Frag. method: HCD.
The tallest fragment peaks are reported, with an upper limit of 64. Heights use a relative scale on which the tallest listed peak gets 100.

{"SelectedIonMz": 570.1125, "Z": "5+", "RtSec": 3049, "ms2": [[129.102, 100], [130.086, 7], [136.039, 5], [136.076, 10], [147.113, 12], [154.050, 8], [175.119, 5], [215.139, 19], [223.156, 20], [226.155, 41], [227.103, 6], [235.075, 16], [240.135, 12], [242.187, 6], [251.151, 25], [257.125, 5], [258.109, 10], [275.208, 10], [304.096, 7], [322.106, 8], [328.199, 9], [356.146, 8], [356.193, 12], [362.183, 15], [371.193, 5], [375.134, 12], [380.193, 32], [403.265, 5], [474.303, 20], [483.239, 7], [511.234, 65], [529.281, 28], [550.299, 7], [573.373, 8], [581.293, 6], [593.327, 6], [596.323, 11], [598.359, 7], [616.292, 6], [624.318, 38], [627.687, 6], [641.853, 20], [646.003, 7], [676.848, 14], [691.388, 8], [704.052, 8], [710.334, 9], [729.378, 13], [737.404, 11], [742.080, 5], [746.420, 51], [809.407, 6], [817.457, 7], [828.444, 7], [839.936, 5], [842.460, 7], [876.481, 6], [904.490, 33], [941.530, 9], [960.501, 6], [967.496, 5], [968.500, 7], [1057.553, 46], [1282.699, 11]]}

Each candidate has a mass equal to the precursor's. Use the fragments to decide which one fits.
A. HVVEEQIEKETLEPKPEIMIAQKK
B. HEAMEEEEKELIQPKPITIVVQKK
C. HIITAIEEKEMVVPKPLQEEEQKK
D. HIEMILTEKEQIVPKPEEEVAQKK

Choice D, HIEMILTEKEQIVPKPEEEVAQKK. Matched ions (b and y): 4 for A, 3 for B, 5 for C and 21 for D.

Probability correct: 0.99
Fragment annotation: 147.113 -> y1 +K | 275.208 -> y2 +K | 403.265 -> y3 +Q | 474.303 -> y4 +A | 573.373 -> y5 +V | 960.501 -> y8 +EEE | 1057.553 -> y9 +P | 529.281 -> y9++ | 593.327 -> y10++ +K | 1282.699 -> y11 +P | 641.853 -> y11++ | 691.388 -> y12++ +V | 876.481 -> y15++ +EQI | 704.052 -> y18+++ +TEK | 251.151 -> b2 +HI | 380.193 -> b3 +E | 511.234 -> b4 +M | 624.318 -> b5 +I | 737.404 -> b6 +L | 967.496 -> b8 +TE | 676.848 -> b11++ +KEQ | 129.102 -> y1-H2O | 130.086 -> y1-NH3 | 362.183 -> b3-H2O | 223.156 -> a2 | 483.239 -> a4 | 596.323 -> a5 | 215.139 -> LT internal | 226.155 -> PK internal | 227.103 -> PE internal | 258.109 -> EQ internal | 328.199 -> AQK internal | 356.146 -> PEE internal | 371.193 -> EQI internal | 581.293 -> PKPEE internal | 710.334 -> PKPEEE internal